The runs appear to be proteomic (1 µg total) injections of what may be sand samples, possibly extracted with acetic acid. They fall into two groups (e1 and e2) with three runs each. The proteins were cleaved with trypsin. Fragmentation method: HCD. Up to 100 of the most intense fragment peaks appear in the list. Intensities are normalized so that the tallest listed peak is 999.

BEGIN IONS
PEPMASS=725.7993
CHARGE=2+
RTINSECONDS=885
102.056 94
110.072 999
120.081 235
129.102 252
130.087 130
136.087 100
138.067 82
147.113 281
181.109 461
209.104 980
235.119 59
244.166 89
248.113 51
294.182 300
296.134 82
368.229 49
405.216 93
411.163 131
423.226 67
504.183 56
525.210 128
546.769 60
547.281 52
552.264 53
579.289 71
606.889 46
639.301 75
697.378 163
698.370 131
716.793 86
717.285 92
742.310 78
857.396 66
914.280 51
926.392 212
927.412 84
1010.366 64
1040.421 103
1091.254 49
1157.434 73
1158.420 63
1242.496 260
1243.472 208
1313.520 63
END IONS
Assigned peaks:
y1: 147.113
y2: 294.182
y3: 423.226
y4: 552.264
y5: 639.301
y6: 742.310
y8: 926.392
y9: 1040.421
y11: 1242.496
y12: 1313.520
b2: 209.104
b3: 296.134
b4: 411.163
b5: 525.210
b11: 1157.434
y1-H2O: 129.102
y1-NH3: 130.087
y3-H2O: 405.216
b10-H2O: 1010.366
a2: 181.109
prec-H2O^2: 716.793
prec-NH3^2: 717.285
immonium E: 102.056
immonium H: 110.072
immonium F: 120.081
Ranked matches:
1) HASDNPSCSEEFK - 99%
PTMs: none | Chemical formula: C59H87N17O24S | Precursor error: +0.7 ppm | Matched intensity: 78% | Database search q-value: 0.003 | Order taken from the database: P6-S7